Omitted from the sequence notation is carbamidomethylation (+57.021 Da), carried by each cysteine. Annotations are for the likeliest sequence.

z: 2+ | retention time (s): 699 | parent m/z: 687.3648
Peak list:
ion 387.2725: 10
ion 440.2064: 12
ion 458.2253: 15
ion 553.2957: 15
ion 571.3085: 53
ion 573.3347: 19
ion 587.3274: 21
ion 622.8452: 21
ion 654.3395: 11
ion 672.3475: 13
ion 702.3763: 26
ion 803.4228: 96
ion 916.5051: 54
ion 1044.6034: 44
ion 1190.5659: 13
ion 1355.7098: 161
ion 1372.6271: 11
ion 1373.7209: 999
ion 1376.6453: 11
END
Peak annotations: {"387.2725": "y3 +LVR", "573.3347": "y5 +GE", "702.3763": "y6 +E", "803.4228": "y7 +T", "916.5051": "y8 +I", "1044.6034": "y9 +K", "587.3274": "y10^2+ +E", "622.8452": "y11^2+ +A", "458.2253": "b4", "571.3085": "b5 +I", "553.2957": "b5-H2O", "654.3395": "b6-H2O", "1373.7209": "prec"}
Ranked matches: {"EAEKITEGELVR": "confident, 99%"}
Mods: none
Calculated monoisotopic mass: 1372.7198 Da
Precursor error: -3.5 ppm
Matched intensity: 86%
Cleavages seen: 8 of 11
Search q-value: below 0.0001

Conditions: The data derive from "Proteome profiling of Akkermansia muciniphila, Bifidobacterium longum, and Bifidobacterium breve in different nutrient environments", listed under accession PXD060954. The sample was taken from Akkermansia muciniphila ATCC BAA-835. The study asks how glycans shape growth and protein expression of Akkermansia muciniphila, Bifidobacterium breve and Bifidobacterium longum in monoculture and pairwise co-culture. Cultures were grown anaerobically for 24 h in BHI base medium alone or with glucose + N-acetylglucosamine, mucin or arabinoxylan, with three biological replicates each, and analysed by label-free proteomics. Recorded for this sample: strain: ATCC BAA-835; treatment: monoculture; medium: BHI base medium; material: cell pellet; time: 24 h. Enzyme used for proteolysis: trypsin. The data come from timsTOF Pro.